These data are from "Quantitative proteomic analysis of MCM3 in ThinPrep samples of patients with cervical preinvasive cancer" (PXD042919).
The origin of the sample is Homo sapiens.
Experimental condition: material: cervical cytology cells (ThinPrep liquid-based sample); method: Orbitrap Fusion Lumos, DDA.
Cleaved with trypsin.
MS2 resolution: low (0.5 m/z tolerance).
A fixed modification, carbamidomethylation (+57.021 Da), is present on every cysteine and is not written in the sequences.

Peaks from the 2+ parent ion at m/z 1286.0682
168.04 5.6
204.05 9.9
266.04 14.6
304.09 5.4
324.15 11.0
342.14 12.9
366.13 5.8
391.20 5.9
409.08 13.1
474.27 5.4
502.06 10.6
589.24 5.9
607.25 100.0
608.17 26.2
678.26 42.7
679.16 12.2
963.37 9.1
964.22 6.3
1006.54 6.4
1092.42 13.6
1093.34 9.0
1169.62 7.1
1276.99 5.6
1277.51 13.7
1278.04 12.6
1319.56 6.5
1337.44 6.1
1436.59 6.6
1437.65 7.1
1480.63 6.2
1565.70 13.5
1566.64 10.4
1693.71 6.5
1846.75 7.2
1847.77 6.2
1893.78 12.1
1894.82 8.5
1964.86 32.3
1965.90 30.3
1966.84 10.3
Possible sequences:
#1 SYSCQVTHEGSTVEKTVAPTE[Methyl]CS	0.90
Modifications: methylation on E21
Theoretical neutral mass: 2570.1265 Da
Precursor error: -1.8 ppm
Share of listed intensity explained: 76%
Backbone bonds with an ion: 11 of 22
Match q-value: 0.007
Measured neutral mass: 2570.122 Da
Marked peaks:
266.04,y2
409.08,y3
607.25,y5
678.26,y6
1006.54,y9
1846.75,y17
963.37,b8
1092.42,b9
1337.44,b12
1436.59,b13
1565.70,b14
1693.71,b15
1893.78,b17
1964.86,b18
391.20,y3-H2O
589.24,y5-H2O
1319.56,b12-H2O
1276.99,precursor-H2O²⁺
1278.04,precursor-NH3²⁺
679.16,y6 isotope
964.22,b8 isotope
1093.34,b9 isotope
1437.65,b13 isotope
1566.64,b14 isotope
1847.77,y17 isotope
1894.82,b17 isotope
1965.90,b18 isotope